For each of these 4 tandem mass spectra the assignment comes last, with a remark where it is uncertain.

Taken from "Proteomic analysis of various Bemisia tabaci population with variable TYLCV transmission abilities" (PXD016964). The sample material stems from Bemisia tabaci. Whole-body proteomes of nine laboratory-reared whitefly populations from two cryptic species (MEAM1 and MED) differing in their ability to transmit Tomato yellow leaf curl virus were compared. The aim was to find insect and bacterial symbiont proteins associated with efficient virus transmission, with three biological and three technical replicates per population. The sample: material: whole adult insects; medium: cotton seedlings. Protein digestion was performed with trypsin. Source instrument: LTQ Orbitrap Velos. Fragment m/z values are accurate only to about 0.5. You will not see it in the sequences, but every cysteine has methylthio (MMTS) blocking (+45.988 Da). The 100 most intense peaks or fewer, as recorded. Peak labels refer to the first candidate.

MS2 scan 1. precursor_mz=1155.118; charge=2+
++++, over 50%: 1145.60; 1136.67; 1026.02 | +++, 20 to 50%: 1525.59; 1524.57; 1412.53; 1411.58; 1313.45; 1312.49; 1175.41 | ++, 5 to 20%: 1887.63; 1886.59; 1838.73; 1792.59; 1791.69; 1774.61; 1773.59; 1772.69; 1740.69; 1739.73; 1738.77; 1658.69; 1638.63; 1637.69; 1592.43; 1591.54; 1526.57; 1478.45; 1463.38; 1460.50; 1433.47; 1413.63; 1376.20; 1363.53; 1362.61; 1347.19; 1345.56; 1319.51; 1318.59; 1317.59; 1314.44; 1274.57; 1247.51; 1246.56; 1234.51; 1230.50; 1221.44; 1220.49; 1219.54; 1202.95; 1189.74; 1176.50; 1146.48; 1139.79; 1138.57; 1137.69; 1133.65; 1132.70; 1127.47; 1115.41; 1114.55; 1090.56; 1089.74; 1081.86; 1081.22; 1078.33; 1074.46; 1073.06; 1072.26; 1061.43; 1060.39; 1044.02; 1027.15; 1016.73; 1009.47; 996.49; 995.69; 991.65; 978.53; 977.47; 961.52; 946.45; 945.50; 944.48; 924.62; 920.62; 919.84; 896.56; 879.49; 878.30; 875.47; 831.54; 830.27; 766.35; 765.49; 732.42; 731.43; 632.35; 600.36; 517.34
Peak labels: 517.34 [y5], 632.35 [y6], 731.43 [y7], 830.27 [y8], 1060.39 [y10], 1175.41 [y11], 1312.49 [y12], 1411.58 [y13], 1524.57 [y14], 1637.69 [y15], 1738.77 [y16], 1026.02 [y19(2+)], 1089.74 [y20(2+)], 896.56 [b8], 995.69 [b9], 1132.70 [b10], 1362.61 [b12], 765.49 [b7-H2O], 878.30 [b8-H2O], 879.49 [b8-NH3], 977.47 [b9-H2O], 978.53 [b9-NH3], 1114.55 [b10-H2O], 1115.41 [b10-NH3], 1230.50 [b11-NH3], 1345.56 [b12-NH3], 1460.50 [b13-NH3], 1658.69 [b15-NH3], 1772.69 [b16-H2O], 1773.59 [b16-NH3], 1133.65 [b10 13C], 1176.50 [y11 13C], 1774.61 [b16-NH3 13C]
Ranking:
#1 EKPDVTIIVHDDDVVDLLSGK isolated at M+2, 0.99
Bond coverage: 14 of 20
Stretches of unproven order: P3-V5, L17-K21

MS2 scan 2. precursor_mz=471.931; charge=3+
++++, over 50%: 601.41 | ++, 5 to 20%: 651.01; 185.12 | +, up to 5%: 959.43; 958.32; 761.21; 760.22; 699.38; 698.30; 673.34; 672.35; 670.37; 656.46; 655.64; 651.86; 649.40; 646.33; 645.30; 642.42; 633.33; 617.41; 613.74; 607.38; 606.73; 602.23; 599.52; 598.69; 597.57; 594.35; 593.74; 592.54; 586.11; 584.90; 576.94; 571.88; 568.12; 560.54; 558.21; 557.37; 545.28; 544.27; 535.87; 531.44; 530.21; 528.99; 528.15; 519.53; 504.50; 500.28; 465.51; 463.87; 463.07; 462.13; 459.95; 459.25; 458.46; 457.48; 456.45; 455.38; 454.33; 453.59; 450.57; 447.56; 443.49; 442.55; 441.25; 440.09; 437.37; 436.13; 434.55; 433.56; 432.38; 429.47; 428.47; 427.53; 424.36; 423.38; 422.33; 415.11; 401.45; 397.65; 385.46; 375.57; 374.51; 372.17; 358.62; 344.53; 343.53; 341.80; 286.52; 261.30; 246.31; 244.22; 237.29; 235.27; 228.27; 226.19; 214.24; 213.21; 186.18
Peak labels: 535.87 [y9(2+)], 601.41 [y10(2+)], 651.01 [y11(2+)], 213.21 [b2], 463.07 [y8-NH3(2+)], 185.12 [a2]
Ranking:
#1 IVMELRN[+0.9840]DVVPK, 0.80

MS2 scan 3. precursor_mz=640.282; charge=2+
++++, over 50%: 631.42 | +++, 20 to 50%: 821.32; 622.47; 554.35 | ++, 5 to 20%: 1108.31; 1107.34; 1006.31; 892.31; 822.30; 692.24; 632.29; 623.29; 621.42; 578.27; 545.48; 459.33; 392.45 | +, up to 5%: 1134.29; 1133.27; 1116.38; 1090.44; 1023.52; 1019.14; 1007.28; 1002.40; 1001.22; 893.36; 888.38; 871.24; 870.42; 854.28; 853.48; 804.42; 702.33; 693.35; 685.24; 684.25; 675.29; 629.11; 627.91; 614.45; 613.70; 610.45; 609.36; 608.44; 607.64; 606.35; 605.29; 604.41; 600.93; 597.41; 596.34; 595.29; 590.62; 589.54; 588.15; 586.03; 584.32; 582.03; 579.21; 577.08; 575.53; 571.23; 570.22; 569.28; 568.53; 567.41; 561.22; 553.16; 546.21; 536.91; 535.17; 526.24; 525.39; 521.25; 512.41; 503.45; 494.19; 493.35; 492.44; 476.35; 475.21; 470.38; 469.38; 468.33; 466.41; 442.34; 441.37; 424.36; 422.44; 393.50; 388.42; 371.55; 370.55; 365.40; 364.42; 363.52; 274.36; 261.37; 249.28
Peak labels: 521.25 [y4], 578.27 [y5], 692.24 [y6], 821.32 [y7], 892.31 [y8], 1006.31 [y9], 1107.34 [y10], 554.35 [y10(2+)], 459.33 [b5], 588.15 [b6], 702.33 [b7], 888.38 [b9], 561.22 [y5-NH3], 675.29 [y6-NH3], 545.48 [y10-H2O(2+)], 570.22 [b6-H2O], 684.25 [b7-H2O], 685.24 [b7-NH3], 870.42 [b9-H2O], 871.24 [b9-NH3], 1002.40 [b10-NH3], 631.42 [parent-H2O(2+)], 579.21 [y5 13C], 693.35 [y6 13C], 822.30 [y7 13C], 893.36 [y8 13C], 1007.28 [y9 13C], 1108.31 [y10 13C]
Ranking:
#1 TATNAENGEMNK, 0.99
Bond coverage: 8 of 11
Stretches of unproven order: T1-A2, M10-K12

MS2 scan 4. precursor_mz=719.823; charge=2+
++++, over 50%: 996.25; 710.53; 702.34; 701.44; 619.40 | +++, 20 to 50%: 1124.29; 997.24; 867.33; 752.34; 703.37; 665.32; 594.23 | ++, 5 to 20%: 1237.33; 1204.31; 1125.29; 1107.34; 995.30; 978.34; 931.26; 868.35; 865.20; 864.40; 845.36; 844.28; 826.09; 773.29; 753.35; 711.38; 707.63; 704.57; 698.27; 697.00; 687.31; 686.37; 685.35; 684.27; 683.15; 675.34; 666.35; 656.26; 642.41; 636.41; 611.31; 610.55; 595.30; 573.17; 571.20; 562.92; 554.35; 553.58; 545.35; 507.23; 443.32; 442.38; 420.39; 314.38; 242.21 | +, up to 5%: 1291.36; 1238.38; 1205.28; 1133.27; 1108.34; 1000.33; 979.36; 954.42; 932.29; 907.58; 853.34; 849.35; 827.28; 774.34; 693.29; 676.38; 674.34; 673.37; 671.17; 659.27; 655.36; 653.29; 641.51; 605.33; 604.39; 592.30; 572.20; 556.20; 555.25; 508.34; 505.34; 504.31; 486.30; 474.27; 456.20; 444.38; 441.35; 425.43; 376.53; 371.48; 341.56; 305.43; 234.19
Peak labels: 234.19 [y2], 507.23 [y5], 594.23 [y6], 665.32 [y7], 752.34 [y8], 867.33 [y9], 996.25 [y10], 1124.29 [y11], 562.92 [y11(2+)], 619.40 [y12(2+)], 684.27 [y13(2+)], 442.38 [b4], 571.20 [b5], 686.37 [b6], 773.29 [b7], 844.28 [b8], 931.26 [b9], 849.35 [y9-H2O], 978.34 [y10-H2O], 1000.33 [b10-H2O], 710.53 [parent-H2O(2+)], 508.34 [y5 13C], 572.20 [b5 13C], 595.30 [y6 13C], 666.35 [y7 13C], 687.31 [b6 13C], 753.35 [y8 13C], 774.34 [b7 13C], 845.36 [b8 13C], 868.35 [y9 13C], 932.29 [b9 13C], 997.24 [y10 13C], 1125.29 [y11 13C]
Ranking:
#1 AEIQEDSASSDASK isolated at M+1, 0.99
Bond coverage: 10 of 13
Stretches of unproven order: S10-A12, S13-K14